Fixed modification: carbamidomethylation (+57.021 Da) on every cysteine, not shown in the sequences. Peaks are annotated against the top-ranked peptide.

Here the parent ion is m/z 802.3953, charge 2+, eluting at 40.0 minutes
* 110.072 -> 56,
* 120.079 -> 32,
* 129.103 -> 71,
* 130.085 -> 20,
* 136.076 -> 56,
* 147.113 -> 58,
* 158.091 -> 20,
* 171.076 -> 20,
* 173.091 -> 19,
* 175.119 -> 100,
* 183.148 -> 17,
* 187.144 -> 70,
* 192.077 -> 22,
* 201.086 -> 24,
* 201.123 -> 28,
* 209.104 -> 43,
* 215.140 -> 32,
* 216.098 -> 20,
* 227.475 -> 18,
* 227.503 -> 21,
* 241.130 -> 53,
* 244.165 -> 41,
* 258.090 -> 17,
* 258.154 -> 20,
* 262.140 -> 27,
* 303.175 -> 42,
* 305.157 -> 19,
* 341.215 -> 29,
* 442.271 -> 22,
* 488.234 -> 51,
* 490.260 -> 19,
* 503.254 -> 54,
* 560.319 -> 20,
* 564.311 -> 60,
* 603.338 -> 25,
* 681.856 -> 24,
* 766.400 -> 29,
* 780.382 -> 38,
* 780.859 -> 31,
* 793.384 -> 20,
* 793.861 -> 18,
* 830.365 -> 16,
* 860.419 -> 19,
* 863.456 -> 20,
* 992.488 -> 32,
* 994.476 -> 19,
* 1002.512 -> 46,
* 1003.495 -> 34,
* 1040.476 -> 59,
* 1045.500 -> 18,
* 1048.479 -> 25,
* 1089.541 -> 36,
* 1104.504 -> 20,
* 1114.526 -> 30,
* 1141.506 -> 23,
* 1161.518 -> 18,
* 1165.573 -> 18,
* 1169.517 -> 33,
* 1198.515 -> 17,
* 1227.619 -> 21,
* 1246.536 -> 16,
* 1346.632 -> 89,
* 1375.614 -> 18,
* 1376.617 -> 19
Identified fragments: 175.119 y_1 +R, 564.311 y_4 +EIF, 863.456 y_7 +AID, 1089.541 y_9 +PE, 1346.632 y_11 +PC, 258.154 b_2 +TR, 1040.476 b_9, 1169.517 b_10 +E, 158.091 y_1-NH3, 305.157 y_2-NH3, 241.130 b_2-NH3, 793.384 p-H2O++, 120.079 Imm-F
Candidates:
  TRPCPEAIDEIFR | very high, 99%
Modifications: only the fixed ones
Formula: C69H110N20O22S
Calculated monoisotopic mass: 1602.7824 Da
Bonds covered: 6 of 12
Species: Bos taurus

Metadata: The material is from Bos taurus. Experimental condition: strain: Holstein; material: rumen epithelium. Digested with trypsin. Instrument: Q Exactive HF (fragmentation by HCD).